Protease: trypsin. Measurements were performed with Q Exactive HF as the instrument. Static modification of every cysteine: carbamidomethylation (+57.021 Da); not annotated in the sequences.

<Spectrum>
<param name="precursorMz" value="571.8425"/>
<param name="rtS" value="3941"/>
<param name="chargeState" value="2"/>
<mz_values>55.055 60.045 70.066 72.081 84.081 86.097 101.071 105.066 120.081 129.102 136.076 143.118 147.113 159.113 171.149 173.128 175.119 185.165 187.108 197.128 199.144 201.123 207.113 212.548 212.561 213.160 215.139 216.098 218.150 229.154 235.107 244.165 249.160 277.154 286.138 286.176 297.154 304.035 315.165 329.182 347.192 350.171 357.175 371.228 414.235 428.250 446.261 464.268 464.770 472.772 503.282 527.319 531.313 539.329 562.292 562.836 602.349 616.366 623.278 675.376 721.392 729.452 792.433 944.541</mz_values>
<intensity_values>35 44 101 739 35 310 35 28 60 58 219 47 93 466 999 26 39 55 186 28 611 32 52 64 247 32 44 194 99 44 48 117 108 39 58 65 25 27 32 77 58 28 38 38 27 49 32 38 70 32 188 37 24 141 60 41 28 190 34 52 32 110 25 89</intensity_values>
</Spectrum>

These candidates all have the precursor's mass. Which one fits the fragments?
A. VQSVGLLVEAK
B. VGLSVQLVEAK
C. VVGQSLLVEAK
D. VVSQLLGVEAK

D. How many b and y ions does each candidate match? 7 for A, 4 for B, 7 for C and 13 for D.

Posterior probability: 99%
Explained peaks: 171.149 a2, 72.081 V immonium, 199.144 b2, 159.113 int(VS-28), 86.097 L/I immonium, 216.098 int(SQ), 616.366 y6, 503.282 y5, 187.108 int(VS), 729.452 y7, 218.150 y2, 147.113 y1, 944.541 y9, 329.182 y3-18, 286.176 b3, 286.138 int(GVE), 129.102 y1-18, 347.192 y3, 428.250 y4-18, 60.045 S immonium, 562.836 parent-18^2, 357.175 int(GVEA), 527.319 b5, 101.071 Q immonium, 84.081 K-17 immonium, 446.261 y4, 315.165 int(VSQ), 201.123 y2-17, 472.772 y9^2, 414.235 b4, 297.154 int(VSQ-18)